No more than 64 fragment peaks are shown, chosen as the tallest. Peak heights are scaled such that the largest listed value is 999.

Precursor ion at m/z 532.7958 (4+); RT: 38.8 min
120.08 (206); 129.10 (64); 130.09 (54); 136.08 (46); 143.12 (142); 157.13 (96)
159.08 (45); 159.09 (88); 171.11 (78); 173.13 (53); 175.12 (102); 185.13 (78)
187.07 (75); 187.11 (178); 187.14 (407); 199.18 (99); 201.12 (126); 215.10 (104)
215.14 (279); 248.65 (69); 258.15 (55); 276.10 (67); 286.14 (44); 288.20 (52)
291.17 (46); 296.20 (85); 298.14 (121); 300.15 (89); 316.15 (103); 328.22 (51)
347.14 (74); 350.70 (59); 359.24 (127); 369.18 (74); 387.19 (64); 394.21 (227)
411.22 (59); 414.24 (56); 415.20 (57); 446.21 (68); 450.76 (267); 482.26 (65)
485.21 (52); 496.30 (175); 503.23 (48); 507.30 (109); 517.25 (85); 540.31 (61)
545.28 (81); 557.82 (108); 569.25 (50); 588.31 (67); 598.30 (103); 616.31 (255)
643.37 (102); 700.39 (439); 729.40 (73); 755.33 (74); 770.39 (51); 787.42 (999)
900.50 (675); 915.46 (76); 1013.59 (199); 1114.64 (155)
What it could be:
#1 VGLSGMAIADVTLLSGFHALR: 99%
Modified residues: none; Molecular formula: C95H158N26O27S; Error: +1.4 ppm; Matched intensity: 87%; Backbone bonds with an ion: 15 of 20; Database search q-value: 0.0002
Fragment ions: 120.08 [imm. F]; 129.10 [a_2]; 143.12 [int. GL-CO]; 157.13 [int. AI-CO]; 159.08 [int. AD-CO]; 171.11 [int. GL]; 173.13 [int. LS-CO]; 175.12 [y_1]; 185.13 [int. AI]; 187.07 [int. AD]; 187.11 [int. DV-CO]; 187.14 [int. TL-CO]; 201.12 [int. LS]; 215.10 [int. DV]; 215.14 [int. TL]; 248.65 [y_4 2+]; 258.15 [int. GLS]; 276.10 [int. SGM]; 286.14 [int. ADV]; 288.20 [y_2]; 298.14 [int. DVT-H2O]; 300.15 [int. IAD]; 316.15 [int. DVT]; 328.22 [int. TLL]; 347.14 [int. SGMA]; 350.70 [y_6 2+]; 359.24 [y_3]; 387.19 [int. ADVT]; 394.21 [y_7 2+]; 414.24 [b_5]; 450.76 [y_8 2+]; 496.30 [y_4]; 507.30 [y_9 2+]; 545.28 [b_6]; 557.82 [y_10 2+]; 588.31 [a_7]; 598.30 [b_7-H2O]; 616.31 [b_7]; 643.37 [y_5]; 700.39 [y_6]; 729.40 [b_8]; 770.39 [y_7-NH3]; 787.42 [y_7]; 900.50 [y_8]; 915.46 [b_10]; 1013.59 [y_9]; 1114.64 [y_10]

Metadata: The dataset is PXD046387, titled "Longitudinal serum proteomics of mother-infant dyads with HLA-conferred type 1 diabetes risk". The sample is from Homo sapiens. Serum diluted in 8 M urea, reduced (DTT), alkylated (IAA), trypsin digested, SepPak desalted; 500 ng on EASY-nLC 1200 with 40 cm C18 column, Q Exactive HF, data-dependent top-15 HCD. Sample details: material: serum; clinical group: HLA-conferred type 1 diabetes risk; time: time of delivery. The protease used was trypsin. MS instrument: Q Exactive HF | fragmentation: HCD.